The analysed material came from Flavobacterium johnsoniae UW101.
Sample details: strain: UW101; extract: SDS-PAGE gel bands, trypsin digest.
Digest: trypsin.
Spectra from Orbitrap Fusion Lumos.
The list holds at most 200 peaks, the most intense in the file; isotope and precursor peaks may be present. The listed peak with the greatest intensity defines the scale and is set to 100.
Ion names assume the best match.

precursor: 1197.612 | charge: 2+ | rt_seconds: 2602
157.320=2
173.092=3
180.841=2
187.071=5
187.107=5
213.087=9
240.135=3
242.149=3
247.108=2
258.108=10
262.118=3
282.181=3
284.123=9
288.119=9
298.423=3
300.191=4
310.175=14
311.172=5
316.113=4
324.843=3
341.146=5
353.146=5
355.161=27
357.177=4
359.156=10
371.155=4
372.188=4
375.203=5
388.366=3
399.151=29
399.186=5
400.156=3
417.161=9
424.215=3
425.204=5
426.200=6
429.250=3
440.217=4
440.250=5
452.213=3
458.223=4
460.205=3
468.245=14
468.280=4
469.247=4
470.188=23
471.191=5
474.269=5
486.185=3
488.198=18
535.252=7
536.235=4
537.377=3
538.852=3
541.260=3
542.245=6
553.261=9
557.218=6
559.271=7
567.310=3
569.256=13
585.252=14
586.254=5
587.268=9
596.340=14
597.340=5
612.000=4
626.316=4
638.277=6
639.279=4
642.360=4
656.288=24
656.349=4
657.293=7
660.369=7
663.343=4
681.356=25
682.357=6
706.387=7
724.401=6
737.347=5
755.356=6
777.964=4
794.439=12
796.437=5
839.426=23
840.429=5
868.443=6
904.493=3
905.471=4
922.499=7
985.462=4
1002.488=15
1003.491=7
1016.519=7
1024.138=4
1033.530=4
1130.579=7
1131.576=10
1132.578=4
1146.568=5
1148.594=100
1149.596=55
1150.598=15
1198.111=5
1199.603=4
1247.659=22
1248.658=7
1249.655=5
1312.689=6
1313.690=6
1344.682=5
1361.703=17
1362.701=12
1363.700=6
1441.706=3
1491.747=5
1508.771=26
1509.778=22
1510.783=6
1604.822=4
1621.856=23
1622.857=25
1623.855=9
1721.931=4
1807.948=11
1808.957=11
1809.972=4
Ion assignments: 310.175 y2 +YK; 425.204 y3 +D; 553.261 y4 +Q; 681.356 y5 +K; 794.439 y6 +L; 922.499 y7 +Q; 1148.594 y9 +PE; 1247.659 y10 +V; 1361.703 y11 +N; 1508.771 y12 +F; 1621.856 y13 +L; 1807.948 y15 +SV; 417.161 b4; 488.198 b5 +A; 587.268 b6 +V; 535.252 y4-H2O; 536.235 y4-NH3; 663.343 y5-H2O; 905.471 y7-NH3; 1130.579 y9-H2O; 1131.576 y9-NH3; 1344.682 y11-NH3; 1491.747 y12-NH3; 1604.822 y13-NH3; 213.087 b2-H2O; 284.123 b3-H2O; 399.151 b4-H2O; 470.188 b5-H2O; 569.256 b6-H2O; 656.288 b7-H2O; 755.356 b8-H2O; 868.443 b9-H2O; 460.205 a5; 559.271 a6; 173.092 int(TA); 187.071 int(AD); 187.107 int(VS); 242.149 int(QL); 258.108 int(EQ); 262.118 int(FN); 282.181 int(SVL-H2O); 288.119 int(TAD); 300.191 int(SVL); 311.172 int(NVP); 355.161 int(PEQ); 357.177 int(ADAV); 359.156 int(TADA); 372.188 int(KQD); 375.203 int(LFN); 440.217 int(NVPE); 468.245 int(PEQL); 474.269 int(VLFN); 596.340 int(PEQLK); 724.401 int(PEQLKQ); 400.156 b4-H2O iso1; 469.247 int(PEQL) iso1; 471.191 b5-H2O iso1; 597.340 int(PEQLK) iso1; 657.293 b7-H2O iso1; 682.357 y5 iso1; 1132.578 y9-NH3 iso1; 1149.596 y9 iso1; 1150.598 y9 iso2; 1248.658 y10 iso1; 1249.655 y10 iso2; 1362.701 y11 iso1; 1363.700 y11 iso2; 1509.778 y12 iso1; 1510.783 y12 iso2; 1622.857 y13 iso1; 1623.855 y13 iso2; 1808.957 y15 iso1; 1809.972 y15 iso2
Top candidate: ETADAVSVLFNVPEQLKQDYK
Certainty: 99%
Next best: none
Mods: none
Calculated mass: 2393.2115 Da
Intensity explained: 75%
Cleavages seen: 14 of 20
Protein match: Ferredoxin (Fjoh_1048, A5FL38)
Location: 15-35
Precursor neutral mass: 2393.209 Da
Order not fixed by the main ion series: E1-D4, S7-V8, P13-E14, Y20-K21